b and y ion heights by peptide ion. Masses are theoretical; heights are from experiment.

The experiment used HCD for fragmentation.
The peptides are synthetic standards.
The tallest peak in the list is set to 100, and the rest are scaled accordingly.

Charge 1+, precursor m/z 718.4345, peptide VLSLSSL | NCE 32
213.160 58 b2
219.134 23 y2
300.192 100 b3
306.166 21 y3
500.308 13 b5
506.282 11 y5

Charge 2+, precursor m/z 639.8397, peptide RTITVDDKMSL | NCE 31
219.134 33 y2
350.174 14 y3
371.240 22 b3
465.256 11 b8 2+
472.288 14 b4
478.269 11 y4
530.776 100 b9 2+
571.356 56 b5
574.292 81 b10 2+
593.296 17 y5
686.383 69 b6
801.410 100 b7
929.505 75 b8
1060.546 14 b9

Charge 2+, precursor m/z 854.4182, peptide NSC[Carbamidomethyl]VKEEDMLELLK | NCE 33
147.113 77 y1
202.082 32 b2
260.197 77 y2
362.113 100 b3
373.281 49 y3
461.181 19 b4
481.698 10 b8 2+
502.324 29 y4
547.218 15 b9 2+
589.276 3 b5
603.760 16 b10 2+
615.408 12 y5
624.331 17 y10 2+
668.281 18 b11 2+
673.865 6 y11 2+
718.319 20 b6
724.823 2 b12 2+
753.881 29 y12 2+
797.397 21 y13 2+
847.361 13 b7
861.475 13 y7
962.388 30 b8
990.518 28 y8
1093.429 46 b9
1119.560 50 y9
1206.513 16 b10
1247.655 64 y10
1335.556 32 b11
1346.724 19 y11
1448.640 12 b12
1506.754 5 y12
1561.724 4 b13

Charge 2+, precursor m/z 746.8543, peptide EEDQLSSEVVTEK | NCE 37
147.113 46 y1
259.092 20 b2
276.155 21 y2
377.203 100 y3
476.271 52 y4
502.178 4 b4
575.340 25 y5
615.262 10 b5
704.383 13 y6
791.415 35 y7
878.447 82 y8
991.531 32 y9
1119.589 3 y10
1234.616 5 y11

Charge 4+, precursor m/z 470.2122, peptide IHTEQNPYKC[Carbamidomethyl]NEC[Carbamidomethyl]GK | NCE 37
147.113 19 y1
204.134 28 y2
251.150 100 b2
352.198 28 b3
364.165 47 y3
385.836 22 y9 3+
448.192 26 y7 2+
481.241 23 b4
493.208 16 y4
529.723 34 y8 2+
578.250 55 y9 2+
607.250 25 y5
609.299 20 b5
723.342 6 b6
767.281 66 y6
895.376 45 y7
1058.439 23 y8

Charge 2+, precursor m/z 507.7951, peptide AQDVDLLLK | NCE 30
147.113 9 y1
200.103 41 b2
260.197 13 y2
315.130 12 b3
350.734 1 y6 2+
373.281 10 y3
472.277 4 y8 2+
486.365 9 y4
601.392 16 y5
700.460 15 y6
815.487 100 y7
943.546 2 y8

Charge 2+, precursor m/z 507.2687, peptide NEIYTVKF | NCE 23
166.086 26 y1
244.093 100 b2
294.181 24 y2
329.184 6 y5 2+
357.177 50 b3
385.726 2 y6 2+
393.250 9 y3
424.729 5 b7 2+
450.247 2 y7 2+
494.297 23 y4
520.240 6 b4
621.288 3 b5
657.361 89 y5
720.356 5 b6
770.445 79 y6
848.451 2 b7
899.487 4 y7

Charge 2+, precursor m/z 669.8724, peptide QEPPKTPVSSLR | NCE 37
175.119 16 y1
258.108 12 b2
288.203 2 y2
329.698 3 y6 2+
355.161 5 b3
375.235 2 y3
380.222 3 y7 2+
444.269 4 y8 2+
462.267 6 y4
492.795 24 y9 2+
541.322 100 y10 2+
561.336 3 y5
658.388 79 y6
759.436 44 y7
887.531 19 y8
984.584 57 y9
1081.636 50 y10

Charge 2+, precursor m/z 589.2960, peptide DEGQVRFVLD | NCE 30
134.045 13 y1
245.077 56 b2
247.129 66 y2
302.098 6 b3
343.167 8 b6 2+
416.701 13 b7 2+
430.157 9 b4
466.235 9 b8 2+
529.225 3 b5
649.367 28 y5
685.326 20 b6
748.435 36 y6
832.395 37 b7
876.494 10 y7
931.463 100 b8
933.515 62 y8
1044.547 12 b9